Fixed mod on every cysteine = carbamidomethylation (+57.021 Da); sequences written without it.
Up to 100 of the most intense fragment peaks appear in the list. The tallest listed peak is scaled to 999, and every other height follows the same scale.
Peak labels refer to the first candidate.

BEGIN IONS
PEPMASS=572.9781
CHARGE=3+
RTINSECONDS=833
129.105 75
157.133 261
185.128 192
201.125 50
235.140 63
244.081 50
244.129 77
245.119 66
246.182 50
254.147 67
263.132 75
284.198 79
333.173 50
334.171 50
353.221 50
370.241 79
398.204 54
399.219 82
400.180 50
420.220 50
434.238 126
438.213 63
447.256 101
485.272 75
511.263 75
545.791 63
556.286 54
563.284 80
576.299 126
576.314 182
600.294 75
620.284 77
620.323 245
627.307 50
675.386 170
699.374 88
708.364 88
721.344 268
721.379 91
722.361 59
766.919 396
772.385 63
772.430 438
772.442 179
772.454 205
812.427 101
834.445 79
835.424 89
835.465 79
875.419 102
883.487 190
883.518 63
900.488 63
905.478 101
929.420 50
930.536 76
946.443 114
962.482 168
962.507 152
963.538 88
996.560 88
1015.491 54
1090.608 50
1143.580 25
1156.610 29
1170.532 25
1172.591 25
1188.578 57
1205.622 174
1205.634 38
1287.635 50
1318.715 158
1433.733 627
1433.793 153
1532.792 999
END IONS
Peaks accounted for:
y2 +VK: 246.182
y4 +GM: 434.238
y5 +E: 563.284
y7 +TG: 721.344
y8 +L: 834.445
y9 +A: 905.478
y10 +G: 962.507
y11 +K: 1090.608
y11++: 545.791
y12 +D: 1205.622
y13 +L: 1318.715
y14 +D: 1433.733
y15 +V: 1532.792
b2 +AL: 185.128
b3 +V: 284.198
b4 +D: 399.219
b9: 883.487
b10 +L: 996.560
y12-NH3: 1188.578
y14-H2O++: 708.364
a2: 157.133
int(DK): 244.129
Proposed peptide: ALVDLDKGALTGEGMVK (confidence 99%)
Modifications: none
Molecular formula: C74H129N19O25S
Calculated mass: 1715.9128 Da
Precursor error: -0.2 ppm
Bonds covered: 12 of 16
Precursor neutral mass: 1715.912 Da
Likely interfering peptide: VYALQQDGAPVGVSWK, charge 3, m/z 573.31; its peaks: y5 576.314, y6 675.386, y7 772.430, b8 875.419, y9 900.488, y11 1143.580

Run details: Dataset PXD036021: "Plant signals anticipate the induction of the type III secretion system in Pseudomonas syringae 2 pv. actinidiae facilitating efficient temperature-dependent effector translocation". Sample organism: Pseudomonas syringae. The peptides result from digestion with trypsin. Recorded on TripleTOF 5600.